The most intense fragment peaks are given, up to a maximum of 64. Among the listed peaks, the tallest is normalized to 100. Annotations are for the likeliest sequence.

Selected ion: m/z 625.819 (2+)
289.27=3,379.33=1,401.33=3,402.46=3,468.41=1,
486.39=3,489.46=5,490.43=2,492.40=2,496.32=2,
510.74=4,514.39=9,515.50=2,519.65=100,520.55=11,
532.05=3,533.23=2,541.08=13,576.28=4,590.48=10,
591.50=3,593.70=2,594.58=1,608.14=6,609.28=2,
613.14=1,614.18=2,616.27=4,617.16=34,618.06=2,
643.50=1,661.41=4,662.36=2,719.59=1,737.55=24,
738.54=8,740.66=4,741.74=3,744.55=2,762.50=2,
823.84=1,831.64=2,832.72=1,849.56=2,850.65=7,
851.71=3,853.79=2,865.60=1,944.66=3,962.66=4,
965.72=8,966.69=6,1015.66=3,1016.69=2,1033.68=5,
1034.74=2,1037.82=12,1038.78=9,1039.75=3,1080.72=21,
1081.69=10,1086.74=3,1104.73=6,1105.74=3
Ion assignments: 289.27 -> y3 | 401.33 -> b4 | 402.46 -> y4 | 486.39 -> a5 | 489.46 -> y5 | 490.43 -> y5 13C | 514.39 -> b5 | 515.50 -> b5 13C | 541.08 -> y10++ | 590.48 -> y6 | 591.50 -> y6 13C | 617.16 -> prec-H2O++ | 661.41 -> b6 | 662.36 -> b6 13C | 737.55 -> y7 | 738.54 -> y7 13C | 744.55 -> b7-H2O | 762.50 -> b7 | 849.56 -> b8 | 850.65 -> y8 | 851.71 -> y8 13C | 944.66 -> b9-H2O | 962.66 -> b9 | 965.72 -> y9 | 1015.66 -> b10-H2O | 1016.69 -> b10-H2O 13C | 1033.68 -> b10 | 1034.74 -> b10 13C | 1080.72 -> y10 | 1081.69 -> y10 13C | 1086.74 -> b11-H2O | 1104.73 -> b11 | 1105.74 -> b11 13C
Likeliest peptide: GIDDIM(+15.99)TSLAAK (confidence 99%)
Mods: oxidation on M6
Elemental formula: C52H91N13O20S
Calculated monoisotopic mass: 1249.6224 Da
Matched intensity: 52%
Stretches of unproven order: G1-I2

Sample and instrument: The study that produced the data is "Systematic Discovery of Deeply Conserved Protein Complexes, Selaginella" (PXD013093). The sample originates from Selaginella moellendorffii. Sample conditions: run type: fraction series; material: green tissue; extract: native protein extract, size exclusion chromatography; fraction: SEC fraction 05. Protease: trypsin. Acquisition instrument: Orbitrap Fusion Lumos. Expect fragment mass errors of up to 0.5 m/z.